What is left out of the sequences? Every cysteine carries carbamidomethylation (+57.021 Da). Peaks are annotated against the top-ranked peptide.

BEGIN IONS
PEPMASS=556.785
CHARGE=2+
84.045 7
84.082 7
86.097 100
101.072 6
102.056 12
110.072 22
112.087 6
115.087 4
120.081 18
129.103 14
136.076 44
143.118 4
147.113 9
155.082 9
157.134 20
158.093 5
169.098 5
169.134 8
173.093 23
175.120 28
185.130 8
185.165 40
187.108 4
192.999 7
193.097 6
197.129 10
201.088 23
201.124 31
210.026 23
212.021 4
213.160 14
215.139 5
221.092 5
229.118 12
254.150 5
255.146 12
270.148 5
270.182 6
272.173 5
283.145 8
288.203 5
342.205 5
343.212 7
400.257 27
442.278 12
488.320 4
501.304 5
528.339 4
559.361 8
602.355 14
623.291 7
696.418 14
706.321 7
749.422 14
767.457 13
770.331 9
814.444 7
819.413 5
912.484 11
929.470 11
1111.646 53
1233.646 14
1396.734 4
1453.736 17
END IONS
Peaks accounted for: y(1) +K 147.11, y(4) +PGV 400.26, y(5) +T 501.30, y(6) +T 602.36, y(7) +F 749.42, y(8) +Y 912.48, b(2) +AE 201.09, y(1)-H2O 129.10, a(2) 173.09, int. PGV 254.15, imm E-H2O 84.05, imm K-NH3 84.08, imm E 102.06, imm F 120.08, imm Y 136.08
Sequence: AEYFTTPGVK
Certainty: very high
Mods: none
Matched intensity: 27%
Bond coverage: 6 of 9
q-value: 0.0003
Protein match: 1-acyl-sn-glycerol-3-phosphate acyltransferase (plsC3, A0ABY3Z829)
Organism: Streptomyces rimosus
Stretches of unproven order: A1-E2, P7-V9

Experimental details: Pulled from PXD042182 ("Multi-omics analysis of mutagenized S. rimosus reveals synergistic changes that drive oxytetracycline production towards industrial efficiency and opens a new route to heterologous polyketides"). The sample material stems from Streptomyces rimosus subsp. rimosus. Conditions of this sample: material: cells. Peptides were generated by digestion with trypsin. The experiment used Q Exactive HF as its mass spectrometer. Where isotope peaks gave a fragment's charge, it was converted to its singly charged m/z.